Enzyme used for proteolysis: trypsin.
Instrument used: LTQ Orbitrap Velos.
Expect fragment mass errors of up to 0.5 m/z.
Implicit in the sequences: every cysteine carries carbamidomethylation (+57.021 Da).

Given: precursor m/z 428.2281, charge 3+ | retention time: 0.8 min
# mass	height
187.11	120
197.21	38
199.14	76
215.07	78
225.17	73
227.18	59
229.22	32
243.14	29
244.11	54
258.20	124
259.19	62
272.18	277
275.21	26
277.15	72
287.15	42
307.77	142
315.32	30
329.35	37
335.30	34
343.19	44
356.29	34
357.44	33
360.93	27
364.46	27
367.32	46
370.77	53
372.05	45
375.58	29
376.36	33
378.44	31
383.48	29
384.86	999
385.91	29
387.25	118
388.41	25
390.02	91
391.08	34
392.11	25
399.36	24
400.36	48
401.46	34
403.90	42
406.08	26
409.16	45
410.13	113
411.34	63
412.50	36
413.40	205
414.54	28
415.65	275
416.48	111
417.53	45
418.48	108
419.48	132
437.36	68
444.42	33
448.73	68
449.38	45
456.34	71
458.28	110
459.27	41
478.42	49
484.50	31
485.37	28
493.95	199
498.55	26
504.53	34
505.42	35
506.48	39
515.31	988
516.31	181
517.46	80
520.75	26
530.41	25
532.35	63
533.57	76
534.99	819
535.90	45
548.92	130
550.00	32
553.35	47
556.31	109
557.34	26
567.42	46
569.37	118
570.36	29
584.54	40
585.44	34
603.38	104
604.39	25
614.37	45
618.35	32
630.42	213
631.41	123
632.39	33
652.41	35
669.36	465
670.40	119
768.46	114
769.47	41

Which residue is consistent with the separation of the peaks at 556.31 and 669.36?
They sit 113.05 apart, and that matches leucine or isoleucine (L/I) (residue mass 113.08).

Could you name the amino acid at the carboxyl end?
Arginine, symbol R.

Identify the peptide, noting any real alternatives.
NQIAELVGADPR
Confidence: 99%

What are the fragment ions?
272.18,y2
387.25,y3
458.28,y4
515.31,y5
258.20,y5^2+
614.37,y6
307.77,y6^2+
243.14,b2
356.29,b3
556.31,b5
669.36,b6
768.46,b7
384.86,b7^2+
413.40,b8^2+
388.41,y3 isotope
459.27,y4 isotope
516.31,y5 isotope
557.34,b5 isotope
670.40,b6 isotope
769.47,b7 isotope